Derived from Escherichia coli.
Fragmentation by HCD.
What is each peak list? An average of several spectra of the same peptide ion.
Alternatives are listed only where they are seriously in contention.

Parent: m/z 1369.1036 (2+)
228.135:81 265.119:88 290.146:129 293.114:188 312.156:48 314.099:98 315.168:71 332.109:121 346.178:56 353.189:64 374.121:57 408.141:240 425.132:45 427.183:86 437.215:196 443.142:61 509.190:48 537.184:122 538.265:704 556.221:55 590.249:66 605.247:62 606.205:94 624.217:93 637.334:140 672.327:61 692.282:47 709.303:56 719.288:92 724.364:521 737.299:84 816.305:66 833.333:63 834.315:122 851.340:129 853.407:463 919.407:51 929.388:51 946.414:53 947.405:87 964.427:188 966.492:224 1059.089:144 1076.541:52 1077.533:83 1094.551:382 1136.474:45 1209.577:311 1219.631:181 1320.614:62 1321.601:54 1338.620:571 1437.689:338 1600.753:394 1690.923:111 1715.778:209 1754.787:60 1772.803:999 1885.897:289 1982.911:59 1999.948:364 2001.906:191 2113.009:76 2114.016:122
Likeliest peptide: YEDESLN(+0.98)LGDYVEDQIESVTFDR
How sure: almost certain
Mods: deamidation on N7; Chemical formula: C118H173N27O48; Share of listed intensity explained: 75%; Source protein: Transcription termination/antitermination protein NusA (nusA, P0AFF6); Location: 82-104; Residues whose order the peaks leave open: Y1-E2, D22-R23
Ion assignments:
228.135 81 n/a
265.119 88 a2+
290.146 129 y2+
293.114 188 b2+
312.156 48 n/a
314.099 98 DES-H2O internal
315.168 71 n/a
332.109 121 DES internal
346.178 56 n/a
353.189 64 n/a
374.121 57 EDE internal
408.141 240 b3+
425.132 45 n/a
427.183 86 n/a
437.215 196 y3+
443.142 61 n/a
509.190 48 a4+
537.184 122 b4+
538.265 704 y4+
556.221 55 n/a
590.249 66 n/a
605.247 62 n/a
606.205 94 b5-H2O+
624.217 93 b5+
637.334 140 y5+
672.327 61 n/a
692.282 47 n/a
709.303 56 a6+
719.288 92 b6-H2O+
724.364 521 y6+
737.299 84 b6+
816.305 66 n/a
833.333 63 n/a
834.315 122 b7-H2O+
851.340 129 n/a
853.407 463 y7+
919.407 51 n/a
929.388 51 n/a
946.414 53 n/a
947.405 87 b8-H2O+
964.427 188 n/a
966.492 224 y8+
1059.089 144 n/a
1076.541 52 y9-H2O+
1077.533 83 y9-NH3+
1094.551 382 y9+
1136.474 45 n/a
1209.577 311 y10+
1219.631 181 n/a
1320.614 62 y11-H2O+
1321.601 54 y11-NH3+
1338.620 571 y11+
1437.689 338 y12+
1600.753 394 y13+
1690.923 111 n/a
1715.778 209 y14+
1754.787 60 y15-H2O+
1772.803 999 y15+
1885.897 289 y16+
1982.911 59 y17-H2O+
1999.948 364 n/a
2001.906 191 n/a
2113.009 76 n/a
2114.016 122 n/a